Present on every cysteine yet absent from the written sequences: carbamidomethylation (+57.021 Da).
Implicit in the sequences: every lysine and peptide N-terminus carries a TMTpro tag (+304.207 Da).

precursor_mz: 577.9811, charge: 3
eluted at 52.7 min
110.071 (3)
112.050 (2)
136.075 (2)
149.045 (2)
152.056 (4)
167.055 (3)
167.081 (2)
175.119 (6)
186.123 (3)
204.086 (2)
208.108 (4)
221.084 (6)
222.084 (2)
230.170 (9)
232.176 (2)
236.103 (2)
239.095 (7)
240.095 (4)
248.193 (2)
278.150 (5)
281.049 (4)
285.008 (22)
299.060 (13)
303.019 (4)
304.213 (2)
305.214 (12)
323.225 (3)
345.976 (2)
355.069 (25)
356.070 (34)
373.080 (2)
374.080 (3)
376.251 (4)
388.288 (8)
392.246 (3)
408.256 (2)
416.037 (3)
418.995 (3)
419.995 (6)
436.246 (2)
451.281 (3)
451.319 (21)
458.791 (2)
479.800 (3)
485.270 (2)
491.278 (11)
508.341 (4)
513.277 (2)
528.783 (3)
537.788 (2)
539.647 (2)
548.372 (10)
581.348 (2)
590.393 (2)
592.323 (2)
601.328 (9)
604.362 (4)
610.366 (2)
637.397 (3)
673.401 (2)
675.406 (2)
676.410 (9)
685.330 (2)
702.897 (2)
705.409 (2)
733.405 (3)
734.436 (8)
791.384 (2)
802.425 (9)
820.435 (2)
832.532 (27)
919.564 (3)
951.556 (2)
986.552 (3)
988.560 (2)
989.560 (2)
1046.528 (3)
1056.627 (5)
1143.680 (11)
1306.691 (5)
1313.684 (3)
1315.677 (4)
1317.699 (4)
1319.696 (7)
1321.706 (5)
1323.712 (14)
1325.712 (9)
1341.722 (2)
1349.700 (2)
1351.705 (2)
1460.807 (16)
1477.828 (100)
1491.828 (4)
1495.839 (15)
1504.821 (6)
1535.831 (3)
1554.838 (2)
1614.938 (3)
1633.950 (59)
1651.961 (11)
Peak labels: 451.319 -> y_1, 304.213 -> y_2++, 832.532 -> y_4, 376.251 -> b_1, 491.278 -> b_2, 604.362 -> b_3, 733.405 -> b_4, 590.393 -> y_2-NH3, 408.256 -> y_4-NH3++, 451.281 -> y_5-H3PO4++, 1143.680 -> y_7-H3PO4, 802.425 -> b_5-H3PO4, 592.323 -> b_8-H3PO4++, 705.409 -> a_4, 305.214 -> intact tag
Best match: ADLES[+79.9663]PQRK - 90%
Chemical formula: C59[13C]14H125N16[15N]4O25P; Precursor error: +0.1 ppm; Matched intensity: 17%; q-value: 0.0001; Source protein: Krueppel-like factor 13 (Klf13, Q9JJZ6); Measured neutral mass: 1730.921 Da; Order not fixed by the main ion series: P6-Q7

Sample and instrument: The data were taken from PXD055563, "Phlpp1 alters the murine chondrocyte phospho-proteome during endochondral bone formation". The material is from Mus musculus. Sample details: material: chondrocytes; extract: phosphopeptide enriched (Fe-NTA); fraction: 05. The enzyme used for digestion was trypsin. Spectrometer: Orbitrap Fusion Lumos.